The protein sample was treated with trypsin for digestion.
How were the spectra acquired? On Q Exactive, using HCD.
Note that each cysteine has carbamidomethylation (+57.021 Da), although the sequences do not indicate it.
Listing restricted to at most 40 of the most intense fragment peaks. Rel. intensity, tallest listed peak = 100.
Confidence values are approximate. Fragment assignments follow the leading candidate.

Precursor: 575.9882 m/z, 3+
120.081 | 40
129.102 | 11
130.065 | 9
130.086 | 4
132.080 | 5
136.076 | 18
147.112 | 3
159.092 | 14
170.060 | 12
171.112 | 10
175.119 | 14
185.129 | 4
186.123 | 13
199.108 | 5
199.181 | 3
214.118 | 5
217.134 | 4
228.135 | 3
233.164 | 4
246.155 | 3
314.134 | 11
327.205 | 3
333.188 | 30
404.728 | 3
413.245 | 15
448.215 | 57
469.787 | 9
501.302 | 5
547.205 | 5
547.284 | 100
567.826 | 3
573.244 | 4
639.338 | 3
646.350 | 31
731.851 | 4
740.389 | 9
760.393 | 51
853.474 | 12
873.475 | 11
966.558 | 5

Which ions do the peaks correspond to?
175.119	y1 +R
246.155	y2 +A
333.188	y3 +S
448.215	y4 +D
547.284	y5 +V
646.350	y6 +V
760.393	y7 +N
873.475	y8 +L
199.108	b2 +TP
314.134	b3 +D
740.389	b6 +LK[GG]A
853.474	b7 +L
966.558	b8 +L
171.112	a2
185.129	int(AL)
186.123	int(NV-CO)
214.118	int(NV)
228.135	int(LN)

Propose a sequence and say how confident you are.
{"TPDLK[GG]ALLNVVDSAR": "99%"}

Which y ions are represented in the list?
y1, y2, y3, y4, y5, y6, y7 and y8.